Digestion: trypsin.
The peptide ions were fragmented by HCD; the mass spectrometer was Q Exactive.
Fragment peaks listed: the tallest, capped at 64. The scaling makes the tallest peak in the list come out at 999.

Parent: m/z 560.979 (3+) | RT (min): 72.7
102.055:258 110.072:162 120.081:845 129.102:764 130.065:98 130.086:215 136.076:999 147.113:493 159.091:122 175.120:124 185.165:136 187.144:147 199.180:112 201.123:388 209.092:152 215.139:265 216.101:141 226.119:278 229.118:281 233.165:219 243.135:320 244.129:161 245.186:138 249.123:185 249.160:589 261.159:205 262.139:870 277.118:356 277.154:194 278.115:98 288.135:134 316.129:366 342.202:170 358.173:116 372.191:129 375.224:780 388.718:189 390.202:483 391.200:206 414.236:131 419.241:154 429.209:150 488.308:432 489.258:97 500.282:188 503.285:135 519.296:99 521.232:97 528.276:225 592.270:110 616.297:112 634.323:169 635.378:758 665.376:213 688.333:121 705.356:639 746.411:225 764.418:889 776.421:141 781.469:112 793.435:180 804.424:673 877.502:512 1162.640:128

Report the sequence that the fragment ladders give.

The neutral mass calculated from the precursor m/z 560.979 and charge 3+ is 1679.915 Da.

For the y series, read from the C-terminus and start from water plus a proton (19.018):
y1 147.113: +128.095 = K
y2 262.139: +115.026 = D
y3 375.224: +113.085 = L/I
y4 488.308: +113.084 = L/I
y5 635.378: +147.070 = F
y6 764.418: +129.040 = E
y7 877.502: +113.084 = L/I
y? 1162.640: +285.138 = maybe E + R, or V + W; order not shown
Remaining mass between the last y ion and MH+: 518.28 = residues not identified by this step

b series, read from the N-terminus, starting from a proton (1.007):
b2 277.154: +276.147 = maybe L/I + Y; order not shown
b3 391.200: +114.046 = N
b4 519.296: +128.096 = K
b5 634.323: +115.027 = D
b6 705.356: +71.033 = A
b7 804.424: +99.068 = V

These steps get as far as [gap 276.147]NKDAVLEFLLDK, leaving the gaps open. Read L as L or I.

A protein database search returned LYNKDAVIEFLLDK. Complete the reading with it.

LY weighs 276.147, for the gap of 276.147.
The whole peptide comes to 1679.913 Da, against 1679.915 measured.

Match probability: 99%
Annotated peaks:
147.113	y1
262.139	y2
375.224	y3
488.308	y4
635.378	y5
764.418	y6
877.502	y7
1162.640	y10
277.154	b2
391.200	b3
519.296	b4
634.323	b5
705.356	b6
804.424	b7
129.102	y1-H2O
130.086	y1-NH3
244.129	y2-H2O
746.411	y6-H2O
688.333	b6-NH3
249.160	a2
201.123	int(LD-CO)
215.139	int(IE-CO)
229.118	int(LD)
233.165	int(FL-CO)
243.135	int(IE)
249.123	int(EF-CO)
261.159	int(FL)
277.118	int(EF)
278.115	int(YN)
342.202	int(VIE)
358.173	int(NKD)
372.191	int(IEF-H2O)
390.202	int(IEF)
414.236	int(KDAV)
429.209	int(NKDA)
503.285	int(IEFL)
521.232	int(YNKD)
102.055	imm E
120.081	imm F
136.076	imm Y